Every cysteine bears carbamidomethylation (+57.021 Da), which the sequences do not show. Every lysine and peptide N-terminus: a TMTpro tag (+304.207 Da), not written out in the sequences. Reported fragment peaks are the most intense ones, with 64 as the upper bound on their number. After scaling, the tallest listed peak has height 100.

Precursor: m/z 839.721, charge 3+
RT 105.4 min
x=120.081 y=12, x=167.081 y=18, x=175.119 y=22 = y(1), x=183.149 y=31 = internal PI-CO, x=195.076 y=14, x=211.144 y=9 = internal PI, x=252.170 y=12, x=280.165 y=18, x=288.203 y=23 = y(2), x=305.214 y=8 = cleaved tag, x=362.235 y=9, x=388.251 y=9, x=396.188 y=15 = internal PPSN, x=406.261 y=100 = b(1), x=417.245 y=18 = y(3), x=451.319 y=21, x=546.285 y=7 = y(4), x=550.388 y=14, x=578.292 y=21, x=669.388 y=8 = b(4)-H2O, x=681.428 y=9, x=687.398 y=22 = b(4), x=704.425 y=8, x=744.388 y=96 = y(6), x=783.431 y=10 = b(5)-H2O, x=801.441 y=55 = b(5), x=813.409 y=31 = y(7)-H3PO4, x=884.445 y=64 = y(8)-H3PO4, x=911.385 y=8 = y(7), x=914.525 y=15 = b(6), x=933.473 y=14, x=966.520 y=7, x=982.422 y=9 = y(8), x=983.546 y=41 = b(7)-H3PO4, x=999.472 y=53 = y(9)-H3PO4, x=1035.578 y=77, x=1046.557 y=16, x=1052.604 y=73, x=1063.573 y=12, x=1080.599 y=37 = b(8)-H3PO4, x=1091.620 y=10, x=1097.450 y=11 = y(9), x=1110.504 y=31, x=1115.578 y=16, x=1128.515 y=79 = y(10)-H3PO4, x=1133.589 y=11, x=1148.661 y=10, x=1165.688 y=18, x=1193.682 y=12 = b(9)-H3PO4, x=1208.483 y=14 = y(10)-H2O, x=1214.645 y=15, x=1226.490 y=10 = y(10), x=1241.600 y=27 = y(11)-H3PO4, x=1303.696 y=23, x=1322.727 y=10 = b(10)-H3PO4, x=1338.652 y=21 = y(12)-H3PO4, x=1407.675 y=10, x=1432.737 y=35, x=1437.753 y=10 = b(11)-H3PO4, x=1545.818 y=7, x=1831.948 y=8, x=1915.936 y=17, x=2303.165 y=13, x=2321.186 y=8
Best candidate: TPPSNLS[Phospho]PIEDAS[Phospho]PTEELR
Match probability: 99%
Modified residues: phosphorylation on S7 and phosphorylation on S13 | Formula: C95[13C]7H168N24[15N]2O43P2 | Theoretical neutral mass: 2516.1409 Da | Matched intensity: 60% | Cleavages seen: 13 of 18 | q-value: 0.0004 | Residues the ladder does not order: P2-S4, S7-I9, P14-T15

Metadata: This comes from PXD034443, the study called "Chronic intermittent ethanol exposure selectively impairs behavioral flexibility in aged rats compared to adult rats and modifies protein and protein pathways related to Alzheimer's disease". organism=Rattus norvegicus. Conditions of this sample: material: hippocampus; time: aged (70 weeks old at start); extract: phosphopeptide enrichment; tmt mix: ethanol gavage and water gavage rats; fraction: 4. Digestion enzyme: trypsin. MS instrument: Q Exactive HF.